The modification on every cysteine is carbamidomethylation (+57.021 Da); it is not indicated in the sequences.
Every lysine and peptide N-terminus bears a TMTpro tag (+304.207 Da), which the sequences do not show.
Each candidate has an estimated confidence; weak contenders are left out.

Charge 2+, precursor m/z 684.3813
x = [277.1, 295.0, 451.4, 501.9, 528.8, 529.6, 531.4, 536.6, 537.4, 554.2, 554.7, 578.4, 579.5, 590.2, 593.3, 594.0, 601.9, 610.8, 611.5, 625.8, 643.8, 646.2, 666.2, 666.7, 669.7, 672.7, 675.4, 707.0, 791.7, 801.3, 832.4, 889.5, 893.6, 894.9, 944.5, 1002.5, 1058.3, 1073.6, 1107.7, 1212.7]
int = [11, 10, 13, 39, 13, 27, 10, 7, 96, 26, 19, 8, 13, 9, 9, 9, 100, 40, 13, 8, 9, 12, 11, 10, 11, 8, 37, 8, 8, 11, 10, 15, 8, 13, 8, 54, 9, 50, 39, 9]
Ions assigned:
ion	m/z
y2	295.0
b2	531.4
b3	646.2
b4	832.4
b5	889.5
b6	1002.5
b7	1073.6
y2-18	277.1
prec-18^2	675.4
Possible identities:
1. LIDWGLAEF	99%
Modifications: only the fixed ones
Calculated mass: 1366.7457 Da
Mass error: +1.7 ppm
Matched intensity: 25%
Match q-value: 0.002
Peptide ends: one end was not made by the enzyme
Order taken from the database: L1-I2, E8-F9

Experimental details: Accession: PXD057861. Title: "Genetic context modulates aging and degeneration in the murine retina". The biological material was derived from Mus musculus. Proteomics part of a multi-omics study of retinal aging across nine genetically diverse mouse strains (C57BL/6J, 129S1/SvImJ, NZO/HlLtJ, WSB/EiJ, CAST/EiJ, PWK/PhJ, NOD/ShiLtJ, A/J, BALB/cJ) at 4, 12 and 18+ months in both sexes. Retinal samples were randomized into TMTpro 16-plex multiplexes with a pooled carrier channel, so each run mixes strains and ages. Conditions of this sample: material: retina; mixed conditions: nine mouse strains at 4, 12 and 18 months, both sexes, plus pooled carrier channel. Proteolysis: trypsin. Instrument: Orbitrap Eclipse, CID. MS2 resolution: low (0.5 m/z tolerance).